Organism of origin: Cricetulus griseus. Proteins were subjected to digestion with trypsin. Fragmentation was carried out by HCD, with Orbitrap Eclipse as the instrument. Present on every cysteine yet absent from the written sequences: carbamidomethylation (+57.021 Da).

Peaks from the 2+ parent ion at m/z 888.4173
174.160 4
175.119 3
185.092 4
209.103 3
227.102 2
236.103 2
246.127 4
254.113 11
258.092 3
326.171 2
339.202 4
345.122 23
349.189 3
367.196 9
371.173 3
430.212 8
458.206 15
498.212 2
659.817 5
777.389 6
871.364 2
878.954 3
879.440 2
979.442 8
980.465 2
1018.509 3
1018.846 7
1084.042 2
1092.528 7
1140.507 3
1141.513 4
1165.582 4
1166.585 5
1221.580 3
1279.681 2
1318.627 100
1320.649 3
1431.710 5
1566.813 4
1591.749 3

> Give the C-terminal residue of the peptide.
R, arginine.

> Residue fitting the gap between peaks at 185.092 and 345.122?
Difference 160.030, in line with cysteine (C) with carbamidomethylation (residue mass 160.031).

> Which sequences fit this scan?
- SPCIPEISDSEICIR, probability 99%

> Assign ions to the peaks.
175.119 y1 +R | 777.389 y6 | 979.442 y8 +SD | 1092.528 y9 +I | 1221.580 y10 +E | 1318.627 y11 +P | 659.817 y11 2+ | 1431.710 y12 +I | 1591.749 y13 +C | 185.092 b2 +SP | 345.122 b3 +C | 458.206 b4 +I | 430.212 a4 | 227.102 int. PE | 258.092 int. PC | 371.173 int. PCI

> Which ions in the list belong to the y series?
y1, y6, y8, y9, y10, y11, y12 and y13.